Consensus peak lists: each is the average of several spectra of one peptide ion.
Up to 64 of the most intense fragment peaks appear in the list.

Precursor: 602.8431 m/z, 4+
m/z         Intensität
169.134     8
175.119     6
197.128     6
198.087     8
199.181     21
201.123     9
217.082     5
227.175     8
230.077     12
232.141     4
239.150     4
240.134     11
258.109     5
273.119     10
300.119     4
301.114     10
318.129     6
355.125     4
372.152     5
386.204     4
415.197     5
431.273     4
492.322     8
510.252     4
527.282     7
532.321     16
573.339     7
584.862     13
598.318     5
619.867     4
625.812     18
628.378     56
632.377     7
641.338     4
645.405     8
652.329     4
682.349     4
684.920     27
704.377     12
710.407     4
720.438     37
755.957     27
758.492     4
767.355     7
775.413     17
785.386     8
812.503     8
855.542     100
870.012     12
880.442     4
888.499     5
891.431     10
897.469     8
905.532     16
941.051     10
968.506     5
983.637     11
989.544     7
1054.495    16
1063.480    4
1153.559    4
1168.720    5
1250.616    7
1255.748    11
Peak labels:
| m/z | ion |
|---|---|
| 175.12 | y1 +R |
| 227.18 | b2 +LL |
| 527.28 | b5 +DNA |
| 598.32 | b6 +A |
| 897.47 | b9 +ADL |
| 968.51 | b10 +A |
| 628.38 | y5-H2O |
| 619.87 | y11-H2O 2+ |
| 510.25 | b5-NH3 |
| 652.33 | b7-NH3 |
| 767.36 | b8-NH3 |
| 880.44 | b9-NH3 |
| 199.18 | a2 |
Putative peptide: LLDNAAADLAAISGQKPLITK[Carboxymethyl]AR - probable, 90%
PTMs: carboxymethylation on K21
Formula: C105H182N30O34
Calculated mass: 2407.3435 Da
Bond coverage: 6 of 22
Protein's organism: Escherichia coli

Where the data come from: The sample was prepared from Escherichia coli. The technique used to fragment the peptides was HCD.